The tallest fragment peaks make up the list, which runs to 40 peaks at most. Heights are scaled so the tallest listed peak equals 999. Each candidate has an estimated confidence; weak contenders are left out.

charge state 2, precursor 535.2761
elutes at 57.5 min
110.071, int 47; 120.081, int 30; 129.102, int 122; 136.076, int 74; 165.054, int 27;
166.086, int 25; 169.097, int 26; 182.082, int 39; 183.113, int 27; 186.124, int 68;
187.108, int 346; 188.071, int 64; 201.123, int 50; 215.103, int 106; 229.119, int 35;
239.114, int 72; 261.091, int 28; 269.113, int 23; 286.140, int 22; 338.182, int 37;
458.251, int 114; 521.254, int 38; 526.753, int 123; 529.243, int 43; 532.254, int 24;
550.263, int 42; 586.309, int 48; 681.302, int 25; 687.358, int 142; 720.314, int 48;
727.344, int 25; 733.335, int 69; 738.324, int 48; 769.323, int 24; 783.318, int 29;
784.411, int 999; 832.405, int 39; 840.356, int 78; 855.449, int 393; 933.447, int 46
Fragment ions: y(3) (458.251), y(4) (586.309), y(5) (687.358), y(6) (784.411), y(7) (855.449), b(2) (215.103), b(3) (286.140), a(2) (187.108), AP internal (169.097)
Putative peptide: DVAPTQPRW
Confidence in the match: confident, 99%
Close rivals: none close
Mods: none
Calculated mass: 1068.5352 Da
Matched intensity: 60%
Protein's organism: Homo sapiens
Precursor neutral mass: 1068.538 Da
Likely co-fragmented peptide: HTVPDMGKW (2+, m/z 535.76): b(2) (239.114), b(3) (338.182), y(4) (521.254), b(5) (550.263), b(6) (681.302), y(6) (733.335), b(7) (738.324), y(7) (832.405), y(8) (933.447)

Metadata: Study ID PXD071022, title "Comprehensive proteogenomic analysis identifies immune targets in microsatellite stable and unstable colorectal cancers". The sample material stems from Homo sapiens. These peptides were analyzed without prior protease digestion. What were the spectra measured on? Orbitrap Ascend.